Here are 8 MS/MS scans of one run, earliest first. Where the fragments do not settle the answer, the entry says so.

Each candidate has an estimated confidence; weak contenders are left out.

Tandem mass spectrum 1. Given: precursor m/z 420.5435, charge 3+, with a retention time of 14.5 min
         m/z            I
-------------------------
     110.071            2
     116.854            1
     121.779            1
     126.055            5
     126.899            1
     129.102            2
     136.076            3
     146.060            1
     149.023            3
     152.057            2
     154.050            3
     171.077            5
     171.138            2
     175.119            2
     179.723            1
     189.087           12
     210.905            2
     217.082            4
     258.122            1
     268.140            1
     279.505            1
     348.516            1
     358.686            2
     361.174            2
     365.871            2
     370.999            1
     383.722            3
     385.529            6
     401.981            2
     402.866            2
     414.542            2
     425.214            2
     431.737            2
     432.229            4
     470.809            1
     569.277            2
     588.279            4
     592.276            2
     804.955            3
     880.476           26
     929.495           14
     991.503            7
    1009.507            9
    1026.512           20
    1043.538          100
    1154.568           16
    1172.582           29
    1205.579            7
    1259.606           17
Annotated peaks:
| m/z | ion |
|---|---|
| 136.076 | Imm-Y |
| 189.087 | a2 |
| 217.082 | b2 |
| 348.516 | y8 3+ |
| 358.686 | y5 2+ |
| 414.542 | precursor-H2O 3+ |
| 425.214 | y3 |
| 588.279 | y4 |
| 929.495 | y7 |
| 1026.512 | y8-NH3 |
| 1043.538 | y8 |
| 1154.568 | y9-H2O |
| 1172.582 | y9 |
| 1259.606 | precursor |
ID: SENGRKYSRY [0.95]
Theoretical neutral mass: 1258.6054 Da; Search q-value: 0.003; Protein's organism: Homo sapiens

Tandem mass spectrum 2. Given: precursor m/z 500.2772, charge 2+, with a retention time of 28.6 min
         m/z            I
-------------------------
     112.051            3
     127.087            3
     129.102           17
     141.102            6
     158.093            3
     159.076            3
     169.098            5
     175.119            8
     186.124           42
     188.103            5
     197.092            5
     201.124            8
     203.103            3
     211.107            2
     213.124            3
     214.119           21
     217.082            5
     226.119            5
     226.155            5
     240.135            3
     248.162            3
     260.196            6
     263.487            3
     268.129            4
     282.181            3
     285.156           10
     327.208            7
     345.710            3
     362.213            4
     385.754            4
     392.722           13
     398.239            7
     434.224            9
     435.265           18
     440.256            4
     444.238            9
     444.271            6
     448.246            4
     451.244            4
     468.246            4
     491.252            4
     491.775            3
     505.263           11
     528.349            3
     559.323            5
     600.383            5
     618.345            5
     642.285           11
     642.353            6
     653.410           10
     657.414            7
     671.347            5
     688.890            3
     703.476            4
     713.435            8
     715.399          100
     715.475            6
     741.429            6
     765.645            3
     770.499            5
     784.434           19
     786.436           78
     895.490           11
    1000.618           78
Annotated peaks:
| m/z | ion |
|---|---|
| 129.102 | y1-H2O |
| 141.102 | int(AP-CO) |
| 169.098 | int(AP) |
| 186.124 | a2 |
| 197.092 | b2-NH3 |
| 214.119 | b2 |
| 248.162 | y2 |
| 268.129 | b3-NH3 |
| 282.181 | int(API) |
| 285.156 | b3 |
| 434.224 | y4 |
| 468.246 | int(PIAGE) |
| 505.263 | y5 |
| 618.345 | y6 |
| 715.399 | y7 |
| 786.436 | y8 |
ID: NVAPIAGETK [0.98]
Theoretical neutral mass: 998.5397 Da; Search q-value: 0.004; Protein's organism: Homo sapiens

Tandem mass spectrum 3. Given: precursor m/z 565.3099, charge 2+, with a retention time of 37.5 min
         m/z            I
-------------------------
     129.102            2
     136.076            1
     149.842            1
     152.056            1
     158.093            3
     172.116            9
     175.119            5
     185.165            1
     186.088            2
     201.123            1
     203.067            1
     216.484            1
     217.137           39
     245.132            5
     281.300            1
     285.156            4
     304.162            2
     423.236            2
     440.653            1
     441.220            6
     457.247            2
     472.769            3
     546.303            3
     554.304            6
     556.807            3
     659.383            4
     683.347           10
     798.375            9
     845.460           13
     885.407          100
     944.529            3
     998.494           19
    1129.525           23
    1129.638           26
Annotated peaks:
| m/z | ion |
|---|---|
| 158.093 | a2 |
| 175.119 | y1 |
| 186.088 | b2 |
| 285.156 | b3 |
| 304.162 | y2 |
| 423.236 | y6 2+ |
| 472.769 | y7 2+ |
| 546.303 | y4 |
| 659.383 | y5 |
| 845.460 | y6 |
| 944.529 | y7 |
ID: NAVWINKER [0.90]
Theoretical neutral mass: 1128.6040 Da; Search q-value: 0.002; Protein's organism: Homo sapiens
Further peaks fit a co-eluting peptide: MISDEIHER (2+), giving b2 245.132, y3 441.220, y4 554.304, y5 683.347, y6 798.375, y7 885.407, y8 998.494

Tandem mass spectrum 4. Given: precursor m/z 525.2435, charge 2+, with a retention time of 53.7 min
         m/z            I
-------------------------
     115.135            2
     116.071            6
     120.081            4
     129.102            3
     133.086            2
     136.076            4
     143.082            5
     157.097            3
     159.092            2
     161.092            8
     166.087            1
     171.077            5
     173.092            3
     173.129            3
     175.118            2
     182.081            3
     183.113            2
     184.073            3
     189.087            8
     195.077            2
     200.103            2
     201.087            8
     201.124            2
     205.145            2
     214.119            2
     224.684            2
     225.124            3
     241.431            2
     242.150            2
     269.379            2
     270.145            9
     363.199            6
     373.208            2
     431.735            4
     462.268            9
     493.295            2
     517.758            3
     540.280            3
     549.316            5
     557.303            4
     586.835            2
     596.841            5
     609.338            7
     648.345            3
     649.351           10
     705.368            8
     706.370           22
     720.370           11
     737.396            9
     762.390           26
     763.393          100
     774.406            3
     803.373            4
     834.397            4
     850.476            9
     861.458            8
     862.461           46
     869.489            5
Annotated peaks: -
ID: unknown
Seems to contain ions of: STVGGWVSTR (2+), giving y1 175.118, b2 189.087, y3 363.199, y4 462.268, y5 648.345, y6 705.368, y7 762.390, y8 861.458

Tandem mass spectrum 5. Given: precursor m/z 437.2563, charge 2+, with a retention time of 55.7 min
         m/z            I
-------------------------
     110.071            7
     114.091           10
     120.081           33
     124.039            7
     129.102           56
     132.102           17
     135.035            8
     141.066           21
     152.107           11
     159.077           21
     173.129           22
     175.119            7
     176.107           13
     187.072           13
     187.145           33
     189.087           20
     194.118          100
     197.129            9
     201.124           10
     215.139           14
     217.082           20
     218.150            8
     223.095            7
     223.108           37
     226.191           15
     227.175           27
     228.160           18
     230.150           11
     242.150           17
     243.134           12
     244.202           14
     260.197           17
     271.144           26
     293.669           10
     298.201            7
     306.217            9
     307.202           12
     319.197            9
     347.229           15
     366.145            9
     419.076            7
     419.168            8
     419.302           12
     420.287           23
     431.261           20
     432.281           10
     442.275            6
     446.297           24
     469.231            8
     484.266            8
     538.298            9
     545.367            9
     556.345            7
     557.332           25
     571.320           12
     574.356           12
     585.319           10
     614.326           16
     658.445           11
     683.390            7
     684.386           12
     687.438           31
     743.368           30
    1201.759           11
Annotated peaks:
| m/z | ion |
|---|---|
| 114.091 | y1-H2O |
| 132.102 | y1 |
| 159.077 | a2 |
| 187.072 | b2 |
| 215.139 | y4-NH3 2+ |
| 260.197 | y2 |
| 347.229 | y3 |
| 446.297 | y4 |
| 556.345 | y5-H2O |
| 557.332 | y5-NH3 |
| 574.356 | y5 |
| 687.438 | y6 |
ID: GELQVSKL [0.98]
Theoretical neutral mass: 872.4967 Da; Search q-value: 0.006; Protein's organism: Homo sapiens

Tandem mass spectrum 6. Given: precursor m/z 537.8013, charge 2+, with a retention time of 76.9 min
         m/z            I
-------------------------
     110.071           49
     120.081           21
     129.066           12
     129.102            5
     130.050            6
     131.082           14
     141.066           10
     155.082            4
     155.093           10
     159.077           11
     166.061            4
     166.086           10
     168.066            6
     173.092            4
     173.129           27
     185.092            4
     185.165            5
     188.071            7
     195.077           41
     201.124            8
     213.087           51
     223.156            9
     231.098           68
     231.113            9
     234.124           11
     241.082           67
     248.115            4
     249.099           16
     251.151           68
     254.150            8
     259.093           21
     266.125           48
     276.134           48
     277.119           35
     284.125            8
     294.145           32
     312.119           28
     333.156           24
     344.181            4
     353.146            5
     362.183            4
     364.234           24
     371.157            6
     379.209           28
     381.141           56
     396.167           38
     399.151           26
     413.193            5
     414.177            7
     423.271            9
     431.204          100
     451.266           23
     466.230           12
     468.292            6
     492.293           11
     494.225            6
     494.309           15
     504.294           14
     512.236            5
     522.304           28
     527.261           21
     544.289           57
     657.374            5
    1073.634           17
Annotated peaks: -
ID: no reliable match

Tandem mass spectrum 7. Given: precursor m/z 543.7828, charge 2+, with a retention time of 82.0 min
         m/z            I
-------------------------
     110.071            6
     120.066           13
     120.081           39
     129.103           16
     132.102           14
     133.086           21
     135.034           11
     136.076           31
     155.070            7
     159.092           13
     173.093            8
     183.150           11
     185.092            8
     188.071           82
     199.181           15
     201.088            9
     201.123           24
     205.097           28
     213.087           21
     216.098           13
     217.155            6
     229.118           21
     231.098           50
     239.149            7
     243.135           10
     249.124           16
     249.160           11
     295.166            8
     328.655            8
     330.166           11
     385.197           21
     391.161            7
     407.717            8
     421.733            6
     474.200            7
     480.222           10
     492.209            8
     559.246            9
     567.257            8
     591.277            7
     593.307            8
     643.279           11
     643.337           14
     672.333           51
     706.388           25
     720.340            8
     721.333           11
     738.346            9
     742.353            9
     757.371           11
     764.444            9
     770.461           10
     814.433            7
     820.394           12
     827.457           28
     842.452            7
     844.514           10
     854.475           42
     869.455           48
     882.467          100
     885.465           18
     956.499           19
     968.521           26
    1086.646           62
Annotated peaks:
| m/z | ion |
|---|---|
| 159.092 | Imm-W |
| 173.093 | a2 |
| 201.088 | b2 |
| 205.097 | y1 |
| 385.197 | b7 2+ |
| 559.246 | b5 |
| 643.337 | y5 |
| 672.333 | b6 |
| 854.475 | a8 |
| 869.455 | y7-NH3 |
| 882.467 | b8 |
ID: AESRDIPIW [0.95]
Theoretical neutral mass: 1085.5506 Da; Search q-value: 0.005; Protein's organism: Homo sapiens

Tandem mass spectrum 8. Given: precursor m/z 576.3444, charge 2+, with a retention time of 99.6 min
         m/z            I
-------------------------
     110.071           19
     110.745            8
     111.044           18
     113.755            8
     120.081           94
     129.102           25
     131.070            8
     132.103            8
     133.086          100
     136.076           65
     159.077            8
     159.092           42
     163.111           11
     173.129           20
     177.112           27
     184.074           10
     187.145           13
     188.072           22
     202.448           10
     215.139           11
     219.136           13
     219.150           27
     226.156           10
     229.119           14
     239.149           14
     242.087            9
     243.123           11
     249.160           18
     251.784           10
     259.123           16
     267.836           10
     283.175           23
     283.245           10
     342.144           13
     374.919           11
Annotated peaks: -
ID: no reliable match

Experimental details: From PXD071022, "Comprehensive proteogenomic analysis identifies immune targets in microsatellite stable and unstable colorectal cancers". The origin of the sample is Homo sapiens. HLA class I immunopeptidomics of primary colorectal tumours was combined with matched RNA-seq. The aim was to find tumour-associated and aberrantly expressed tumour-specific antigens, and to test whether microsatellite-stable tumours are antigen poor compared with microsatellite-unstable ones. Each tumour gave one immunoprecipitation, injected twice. Recorded for this sample: material: primary tumor tissue (colon); clinical group: colorectal adenocarcinoma; extract: HLA class I peptides (W6/32 immunoprecipitation). Prep note: protease digestion skipped. MS instrument: Orbitrap Ascend.